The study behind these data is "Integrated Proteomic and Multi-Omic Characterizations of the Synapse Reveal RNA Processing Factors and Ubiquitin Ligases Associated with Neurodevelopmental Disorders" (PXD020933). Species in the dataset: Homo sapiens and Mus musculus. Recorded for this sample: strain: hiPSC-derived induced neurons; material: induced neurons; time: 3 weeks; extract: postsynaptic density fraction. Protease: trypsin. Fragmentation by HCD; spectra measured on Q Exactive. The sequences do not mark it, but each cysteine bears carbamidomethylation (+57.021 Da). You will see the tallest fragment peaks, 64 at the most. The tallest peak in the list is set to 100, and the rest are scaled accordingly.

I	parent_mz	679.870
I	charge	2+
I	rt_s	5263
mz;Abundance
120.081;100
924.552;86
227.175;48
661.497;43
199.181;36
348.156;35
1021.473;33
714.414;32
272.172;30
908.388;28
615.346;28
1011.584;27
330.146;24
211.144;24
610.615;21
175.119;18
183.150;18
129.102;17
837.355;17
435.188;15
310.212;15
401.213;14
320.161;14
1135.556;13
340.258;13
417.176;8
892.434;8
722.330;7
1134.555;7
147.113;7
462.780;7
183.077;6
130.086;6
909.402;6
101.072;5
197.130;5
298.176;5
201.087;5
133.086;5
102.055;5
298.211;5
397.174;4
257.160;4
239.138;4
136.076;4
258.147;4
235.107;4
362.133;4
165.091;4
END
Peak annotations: {"y(1)": 175.119, "y(2)": 272.172, "y(3)": 401.213, "y(5)": 615.346, "y(6)": 714.414, "y(8)": 924.552, "y(8)²⁺": 462.780, "y(9)": 1011.584, "b(2)": 201.087, "b(3)": 348.156, "b(4)": 435.188, "b(2)-H2O": 183.077, "b(3)-H2O": 330.146, "b(4)-H2O": 417.176, "a(3)": 320.161, "internal PI-CO": 183.150, "internal PI": 211.144, "internal FS": 235.107, "internal SPI": 298.176, "internal PIV": 310.212, "E immonium": 102.055, "F immonium": 120.081}
Peptide: [Formyl]-ATFSPIVTLEPR
Match confidence: 80%
Close rivals: AT[Formyl]FSPIVTLEPR (confidence 5%)
The fragments leave the site open.
Measured neutral mass: 1357.725 Da